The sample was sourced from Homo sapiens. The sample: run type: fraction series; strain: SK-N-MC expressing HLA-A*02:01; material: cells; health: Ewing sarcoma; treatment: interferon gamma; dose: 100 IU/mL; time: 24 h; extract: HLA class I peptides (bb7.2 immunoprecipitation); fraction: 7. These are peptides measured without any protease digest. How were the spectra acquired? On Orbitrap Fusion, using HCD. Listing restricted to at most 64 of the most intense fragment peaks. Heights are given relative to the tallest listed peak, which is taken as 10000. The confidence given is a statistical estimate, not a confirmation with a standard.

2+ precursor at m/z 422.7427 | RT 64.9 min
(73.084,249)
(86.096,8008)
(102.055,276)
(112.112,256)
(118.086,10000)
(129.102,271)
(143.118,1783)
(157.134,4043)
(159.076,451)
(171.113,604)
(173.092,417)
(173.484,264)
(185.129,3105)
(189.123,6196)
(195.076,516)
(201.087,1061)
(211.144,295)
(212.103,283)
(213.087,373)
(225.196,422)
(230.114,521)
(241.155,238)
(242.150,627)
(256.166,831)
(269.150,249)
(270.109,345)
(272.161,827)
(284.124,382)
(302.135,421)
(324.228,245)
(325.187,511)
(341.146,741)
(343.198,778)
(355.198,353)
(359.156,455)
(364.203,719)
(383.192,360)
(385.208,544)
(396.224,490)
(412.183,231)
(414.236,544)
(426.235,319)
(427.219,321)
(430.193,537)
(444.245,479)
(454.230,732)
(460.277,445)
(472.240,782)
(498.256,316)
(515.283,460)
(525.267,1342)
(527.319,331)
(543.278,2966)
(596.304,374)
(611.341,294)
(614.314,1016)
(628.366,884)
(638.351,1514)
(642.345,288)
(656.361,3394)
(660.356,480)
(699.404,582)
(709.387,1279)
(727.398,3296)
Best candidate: ALAETGIAV (99%)
Mods: none
Theoretical neutral mass: 843.4702 Da
Error: +0.8 ppm
Intensity explained: 78%
Cleavages seen: 6 of 8
Protein: Arginine/serine-rich coiled-coil protein 2 (RSRC2, Q7L4I2)
Residues: 306-314
Measured neutral mass: 843.471 Da
Fragment matches: 86.096 is L/I immonium | 102.055 is E immonium | 118.086 is y1 | 157.134 is a2 | 159.076 is internal-TG | 171.113 is y2-H2O | 173.092 is internal-AE-CO | 185.129 is b2 | 189.123 is y2 | 201.087 is internal-AE | 242.150 is internal-GIA | 256.166 is b3 | 272.161 is internal-TGI | 284.124 is internal-AET-H2O | 302.135 is internal-AET | 343.198 is internal-TGIA | 359.156 is internal-AETG | 385.208 is b4 | 460.277 is y5 | 515.283 is a6 | 525.267 is b6-H2O | 543.278 is b6 | 628.366 is a7 | 638.351 is b7-H2O | 642.345 is y7-H2O | 656.361 is b7 | 660.356 is y7 | 699.404 is a8 | 709.387 is b8-H2O | 727.398 is b8